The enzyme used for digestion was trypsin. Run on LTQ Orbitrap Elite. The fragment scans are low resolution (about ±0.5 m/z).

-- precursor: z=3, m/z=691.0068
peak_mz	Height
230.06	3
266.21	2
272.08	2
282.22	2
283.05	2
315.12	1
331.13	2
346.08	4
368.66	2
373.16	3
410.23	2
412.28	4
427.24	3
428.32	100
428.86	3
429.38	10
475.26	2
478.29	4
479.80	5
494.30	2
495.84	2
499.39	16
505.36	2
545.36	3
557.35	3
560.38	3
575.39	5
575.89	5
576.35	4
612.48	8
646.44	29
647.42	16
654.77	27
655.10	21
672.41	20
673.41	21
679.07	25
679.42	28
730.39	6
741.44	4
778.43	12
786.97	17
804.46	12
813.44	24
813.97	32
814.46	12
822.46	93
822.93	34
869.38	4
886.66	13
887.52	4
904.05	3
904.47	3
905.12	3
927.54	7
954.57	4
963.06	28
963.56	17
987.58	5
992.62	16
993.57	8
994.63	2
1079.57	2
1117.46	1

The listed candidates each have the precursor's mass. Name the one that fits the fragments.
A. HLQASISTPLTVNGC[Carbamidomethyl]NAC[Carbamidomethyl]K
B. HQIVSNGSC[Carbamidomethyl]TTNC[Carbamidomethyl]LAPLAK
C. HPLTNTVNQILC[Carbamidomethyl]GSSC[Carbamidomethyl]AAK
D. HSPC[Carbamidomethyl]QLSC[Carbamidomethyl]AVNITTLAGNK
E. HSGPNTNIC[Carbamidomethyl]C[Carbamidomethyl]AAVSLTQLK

B, HQIVSNGSC[Carbamidomethyl]TTNC[Carbamidomethyl]LAPLAK.

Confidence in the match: secure
Annotation: [(266.21, "b2"), (412.28, "b8++"), (428.32, "y4"), (478.29, "b4"), (494.30, "y9++"), (499.39, "y5"), (612.48, "y6"), (679.42, "b6"), (730.39, "b13++"), (786.97, "b14++"), (813.44, "b15-H2O++"), (822.46, "b15++"), (886.66, "y8"), (887.52, "y8 isotope"), (927.54, "b17++"), (963.06, "b18++"), (987.58, "y9")]